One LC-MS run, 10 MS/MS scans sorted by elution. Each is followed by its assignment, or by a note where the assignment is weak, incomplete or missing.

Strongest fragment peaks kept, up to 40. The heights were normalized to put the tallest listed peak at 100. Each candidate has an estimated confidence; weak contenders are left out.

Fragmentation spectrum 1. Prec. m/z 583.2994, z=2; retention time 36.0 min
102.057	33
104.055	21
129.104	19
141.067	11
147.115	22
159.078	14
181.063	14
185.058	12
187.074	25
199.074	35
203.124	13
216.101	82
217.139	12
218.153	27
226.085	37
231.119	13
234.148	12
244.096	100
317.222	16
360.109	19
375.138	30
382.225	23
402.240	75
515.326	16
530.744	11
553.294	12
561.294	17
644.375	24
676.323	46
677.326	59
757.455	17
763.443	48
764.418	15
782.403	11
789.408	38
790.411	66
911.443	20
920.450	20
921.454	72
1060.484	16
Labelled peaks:
147.115 y1 +K
763.443 y7
382.225 y7++
187.074 b2 +AD
159.078 a2
Best candidate: ADTDPAYTAIK
Estimated confidence: 40%

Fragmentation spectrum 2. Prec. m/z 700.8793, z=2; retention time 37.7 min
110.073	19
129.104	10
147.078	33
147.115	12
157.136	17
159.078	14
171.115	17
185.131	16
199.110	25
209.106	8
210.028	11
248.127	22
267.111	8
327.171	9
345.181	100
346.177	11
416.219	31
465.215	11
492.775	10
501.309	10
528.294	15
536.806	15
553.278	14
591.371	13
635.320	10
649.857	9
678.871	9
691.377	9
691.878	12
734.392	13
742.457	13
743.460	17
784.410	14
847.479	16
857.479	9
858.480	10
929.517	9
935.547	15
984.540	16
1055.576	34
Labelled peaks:
147.078 y1 +Q
248.127 y2 +T
345.181 y3 +P
416.219 y4 +A
553.278 y5 +H
935.547 y9
536.806 y10++ +H
649.857 y12++ +PE
199.110 b2 +TP
465.215 b4 +EH
635.320 b6 +GL
734.392 b7 +V
847.479 b8 +L
984.540 b9 +H
492.775 b9++
1055.576 b10 +A
528.294 b10++
327.171 y3-H2O
171.115 a2
691.377 prec-H2O++
209.106 internal HA
267.111 internal EH
110.073 immonium H
691.878 prec-H2O++ M+1
Best candidate: TPEHGLVLHAPTQ via the M+1 peak
Estimated confidence: 99%
Stretches of unproven order: G5-L6

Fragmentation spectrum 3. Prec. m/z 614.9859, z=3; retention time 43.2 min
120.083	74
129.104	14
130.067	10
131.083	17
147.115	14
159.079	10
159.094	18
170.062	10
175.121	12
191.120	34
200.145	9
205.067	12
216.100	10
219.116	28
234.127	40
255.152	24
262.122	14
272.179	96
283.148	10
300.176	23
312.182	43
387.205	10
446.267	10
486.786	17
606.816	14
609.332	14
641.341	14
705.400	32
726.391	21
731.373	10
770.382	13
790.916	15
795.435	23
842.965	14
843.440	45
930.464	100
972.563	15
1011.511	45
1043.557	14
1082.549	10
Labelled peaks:
175.121 y1 +R
312.182 y2 +H
641.341 y11++
726.391 y13++ +GI
790.916 y14++ +E
262.122 b2 +NF
234.127 a2
120.083 immonium F
Best candidate: NFEGIVEVNGDKLDHR via the M+1 peak
Estimated confidence: 90%
Stretches of unproven order: N1-F2, G4-I5, V6-D14

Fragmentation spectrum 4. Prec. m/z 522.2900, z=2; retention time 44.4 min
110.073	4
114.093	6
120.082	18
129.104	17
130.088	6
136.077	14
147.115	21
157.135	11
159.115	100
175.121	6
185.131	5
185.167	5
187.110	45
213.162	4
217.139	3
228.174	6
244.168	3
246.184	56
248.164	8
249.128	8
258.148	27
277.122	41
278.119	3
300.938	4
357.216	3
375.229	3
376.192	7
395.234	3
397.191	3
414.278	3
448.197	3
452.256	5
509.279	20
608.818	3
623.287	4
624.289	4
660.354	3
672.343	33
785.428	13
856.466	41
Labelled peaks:
147.115 y1 +K
248.164 y2 +T
395.234 y3 +F
452.256 y4 +G
509.279 y5 +G
672.343 y6 +Y
785.428 y7 +L
856.466 y8 +A
187.110 b2 +SV
258.148 b3 +A
129.104 y1-H2O
130.088 y1-NH3
159.115 a2
157.135 internal AL-CO
185.131 internal AL
249.128 internal FT
278.119 internal YGG
120.082 immonium F
136.077 immonium Y
Best candidate: SVALYGGFTK via the M+1 peak
Estimated confidence: 99%
Stretches of unproven order: S1-V2

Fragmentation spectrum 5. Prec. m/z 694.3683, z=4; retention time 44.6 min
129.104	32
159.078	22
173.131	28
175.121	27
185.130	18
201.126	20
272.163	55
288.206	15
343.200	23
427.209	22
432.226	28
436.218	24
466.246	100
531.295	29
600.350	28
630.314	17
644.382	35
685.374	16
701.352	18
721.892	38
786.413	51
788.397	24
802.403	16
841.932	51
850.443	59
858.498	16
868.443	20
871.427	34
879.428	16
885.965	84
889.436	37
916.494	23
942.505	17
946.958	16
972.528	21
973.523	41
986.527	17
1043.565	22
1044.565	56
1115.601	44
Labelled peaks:
175.121 y1 +R
288.206 y2 +L
531.295 y4 +NE
788.397 y6 +EQ
916.494 y7 +K
600.350 y10++ +GLI
721.892 y12++ +NE
786.413 y13++ +E
850.443 y14++ +Q
885.965 y15++ +A
942.505 y16++ +L
630.314 b6
701.352 b7 +A
802.403 b8 +T
889.436 b9 +S
841.932 y14-NH3++
871.427 b9-H2O
436.218 b9-H2O++
173.131 internal SL-CO
185.130 internal LA
201.126 internal SL
272.163 internal SLA
Best candidate: TKAEAEATSLAQENEGLIKEQNELR via the M+2 peak
Estimated confidence: 99%
Stretches of unproven order: T1-E6, N14-E15, G16-I18, E20-Q21, N22-E23

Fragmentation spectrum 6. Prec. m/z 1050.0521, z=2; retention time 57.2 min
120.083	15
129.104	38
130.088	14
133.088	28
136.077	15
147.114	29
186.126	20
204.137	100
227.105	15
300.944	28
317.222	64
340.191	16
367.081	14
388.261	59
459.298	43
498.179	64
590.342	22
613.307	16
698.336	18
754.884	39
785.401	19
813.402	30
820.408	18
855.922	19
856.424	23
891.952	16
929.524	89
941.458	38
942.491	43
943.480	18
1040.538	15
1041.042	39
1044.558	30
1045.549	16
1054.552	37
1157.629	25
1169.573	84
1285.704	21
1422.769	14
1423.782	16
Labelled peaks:
147.114 y1 +K
204.137 y2 +G
317.222 y3 +I
388.261 y4 +A
459.298 y5 +A
590.342 y6 +M
929.524 y9 +PEL
1044.558 y10 +D
1157.629 y11 +I
1285.704 y12 +Q
1422.769 y13 +H
942.491 y17++
813.402 b7
941.458 b8 +Q
1054.552 b9 +I
1169.573 b10 +D
698.336 b12++ +PE
754.884 b13++ +L
820.408 b14++ +M
855.922 b15++ +A
129.104 y1-H2O
130.088 y1-NH3
186.126 y2-H2O
785.401 a7
1040.538 prec-H2O++
1041.042 prec-NH3++
227.105 internal PE
340.191 internal PEL
613.307 internal PELMAA
120.083 immonium F
856.424 b15++ M+1
1423.782 y13 M+1
Best candidate: VDSFLNHQIDPELMAAIGK via the M+1 peak
Estimated confidence: 99%
Stretches of unproven order: V1-D2, S3-N6, P11-E12

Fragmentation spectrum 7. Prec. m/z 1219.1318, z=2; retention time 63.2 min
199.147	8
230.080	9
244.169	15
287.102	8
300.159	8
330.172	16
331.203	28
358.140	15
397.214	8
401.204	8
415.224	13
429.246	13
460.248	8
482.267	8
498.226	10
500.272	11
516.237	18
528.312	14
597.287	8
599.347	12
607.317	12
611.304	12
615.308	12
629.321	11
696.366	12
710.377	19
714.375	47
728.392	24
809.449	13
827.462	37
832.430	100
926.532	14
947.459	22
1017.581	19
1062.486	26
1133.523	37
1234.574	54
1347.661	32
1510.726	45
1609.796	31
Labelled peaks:
244.169 y2 +PK
331.203 y3 +S
460.248 y4 +E
607.317 y5 +F
832.430 y7 +PQ
947.459 y8 +D
1062.486 y9 +D
1133.523 y10 +A
1234.574 y11 +T
1347.661 y12 +L
1510.726 y13 +Y
1609.796 y14 +V
199.147 b2 +VV
415.224 b4 +SE
528.312 b5 +L
599.347 b6 +A
714.375 b7 +D
827.462 b8 +I
926.532 b9 +V
397.214 b4-H2O
696.366 b7-H2O
809.449 b8-H2O
300.159 internal LAD
330.172 internal SEL
Best candidate: VVSELADIVYLTADDPQFESPK via the M+1 peak
Estimated confidence: 99%
Stretches of unproven order: S3-E4, P16-Q17, P21-K22

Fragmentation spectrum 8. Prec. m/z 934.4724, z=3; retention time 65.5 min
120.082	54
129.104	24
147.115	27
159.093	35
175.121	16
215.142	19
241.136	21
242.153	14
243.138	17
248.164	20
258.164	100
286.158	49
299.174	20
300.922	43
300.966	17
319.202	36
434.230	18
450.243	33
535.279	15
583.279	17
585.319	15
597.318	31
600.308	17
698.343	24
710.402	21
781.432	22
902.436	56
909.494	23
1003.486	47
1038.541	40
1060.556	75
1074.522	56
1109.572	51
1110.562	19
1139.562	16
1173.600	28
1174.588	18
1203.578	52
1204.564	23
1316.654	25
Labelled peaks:
147.115 y1 +K
248.164 y2 +T
319.202 y3 +A
600.308 b6
583.279 b6-NH3
1139.562 b11-H2O
120.082 immonium F
Best candidate: QATEGLIDESLFENQAEQALFM[Oxidation]ATK via the M+1 peak
Estimated confidence: 30%

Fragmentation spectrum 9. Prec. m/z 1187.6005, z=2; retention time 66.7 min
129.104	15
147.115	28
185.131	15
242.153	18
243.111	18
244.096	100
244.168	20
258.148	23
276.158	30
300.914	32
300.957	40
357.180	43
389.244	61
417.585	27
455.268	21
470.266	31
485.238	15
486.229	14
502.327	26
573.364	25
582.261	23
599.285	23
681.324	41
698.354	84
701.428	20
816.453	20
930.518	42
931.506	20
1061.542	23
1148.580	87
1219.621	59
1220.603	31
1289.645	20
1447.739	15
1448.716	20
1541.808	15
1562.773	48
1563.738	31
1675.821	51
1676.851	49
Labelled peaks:
147.115 y1 +K
276.158 y2 +E
389.244 y3 +I
502.327 y4 +I
573.364 y5 +A
701.428 y6 +Q
816.453 y7 +D
1061.542 y9 +MN
1148.580 y10 +S
1219.621 y11 +A
1447.739 y13 +DL
1562.773 y14 +D
1675.821 y15 +I
244.096 b2 +DQ
357.180 b3 +L
485.238 b4 +Q
599.285 b5 +N
698.354 b6 +V
129.104 y1-H2O
258.148 y2-H2O
582.261 b5-NH3
681.324 b6-NH3
185.131 internal LA
242.153 internal QL
243.111 internal QN
455.268 internal LQNV
Best candidate: DQLQNVIDDLASMNDQAIIEK via the M+1 peak
Estimated confidence: 99%
Protein match: HD domain-containing protein (KII88_07320, A0AB35G0S0); Organism: Leuconostoc gelidum; Stretches of unproven order: D1-Q2, D9-L10, M13-N14

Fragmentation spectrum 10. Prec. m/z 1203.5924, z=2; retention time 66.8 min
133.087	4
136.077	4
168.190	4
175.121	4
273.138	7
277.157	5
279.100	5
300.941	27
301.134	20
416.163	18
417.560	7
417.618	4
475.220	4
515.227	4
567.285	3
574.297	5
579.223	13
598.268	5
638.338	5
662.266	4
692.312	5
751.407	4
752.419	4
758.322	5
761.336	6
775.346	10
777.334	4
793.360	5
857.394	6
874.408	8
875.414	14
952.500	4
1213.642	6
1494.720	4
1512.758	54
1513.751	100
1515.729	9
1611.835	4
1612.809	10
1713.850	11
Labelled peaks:
175.121 y1 +R
567.285 y5
638.338 y6 +A
751.407 y7 +I
1213.642 y11
1512.758 y14 +PSD
1611.835 y15 +V
301.134 b2 +NW
416.163 b3 +D
579.223 b4 +Y
692.312 b5 +L
793.360 b6 +T
1494.720 y14-H2O
775.346 b6-H2O
874.408 b7-H2O
875.414 b7-NH3
273.138 a2
136.077 immonium Y
1513.751 y14 M+1
Best candidate: NWDYLTVPSDYVAEIAASAYR via the M+2 peak
Estimated confidence: 99%
Stretches of unproven order: N1-W2, P8-D10, Y11-E14, A17-Y20

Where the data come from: Conditions of this sample: material: bacterial cells; medium: meat simulation medium; time: exponential growth phase. Protease for the digest: trypsin. Fragmentation was carried out by HCD, with Q Exactive HF-X as the instrument.